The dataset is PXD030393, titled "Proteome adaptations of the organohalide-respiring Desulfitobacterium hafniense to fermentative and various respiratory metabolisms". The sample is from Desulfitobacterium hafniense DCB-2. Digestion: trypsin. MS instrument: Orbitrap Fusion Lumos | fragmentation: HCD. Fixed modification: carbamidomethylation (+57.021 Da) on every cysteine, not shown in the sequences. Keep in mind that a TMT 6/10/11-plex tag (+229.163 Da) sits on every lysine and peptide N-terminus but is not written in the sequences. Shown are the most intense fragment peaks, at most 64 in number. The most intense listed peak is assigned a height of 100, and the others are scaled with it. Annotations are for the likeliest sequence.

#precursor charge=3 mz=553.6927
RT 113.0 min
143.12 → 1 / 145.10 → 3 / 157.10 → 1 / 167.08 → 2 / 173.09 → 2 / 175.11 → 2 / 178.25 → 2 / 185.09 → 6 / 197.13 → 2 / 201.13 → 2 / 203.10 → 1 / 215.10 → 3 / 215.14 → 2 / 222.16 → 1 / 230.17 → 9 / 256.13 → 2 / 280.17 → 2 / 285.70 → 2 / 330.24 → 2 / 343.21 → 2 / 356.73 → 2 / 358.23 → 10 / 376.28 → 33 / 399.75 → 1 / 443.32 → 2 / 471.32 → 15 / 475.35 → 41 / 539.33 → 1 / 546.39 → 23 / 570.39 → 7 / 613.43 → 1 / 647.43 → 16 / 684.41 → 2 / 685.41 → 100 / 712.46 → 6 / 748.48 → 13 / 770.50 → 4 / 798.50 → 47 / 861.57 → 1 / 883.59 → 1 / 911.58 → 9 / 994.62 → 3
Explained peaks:
376.28,y1+ +K
475.35,y2+ +V
546.39,y3+ +A
647.43,y4+ +T
748.48,y5+ +T
861.57,y6+ +L
358.23,b1+ +Q
471.32,b2+ +I
570.39,b3+ +V
685.41,b4+ +D
798.50,b5+ +I
911.58,b6+ +L
994.62,b7-H2O+
330.24,a1+
443.32,a2+
770.50,a5+
883.59,a6+
145.10,internal TA-CO
173.09,internal TA
175.11,internal TT-CO
185.09,internal TT-H2O
197.13,internal LT-H2O
203.10,internal TT
215.10,internal VD
215.14,internal LT
230.17,tag ion
Proposed peptide: QIVDILTTAVK
Probability: 99%
Alternative assignments: none
PTMs: only the fixed ones | Chemical formula: C70[13C]8H137N15[15N]2O21 | Monoisotopic mass: 1658.0384 Da | Bonds covered: 10 of 10 | Species: Desulfitobacterium hafniense | Order not fixed by the main ion series: none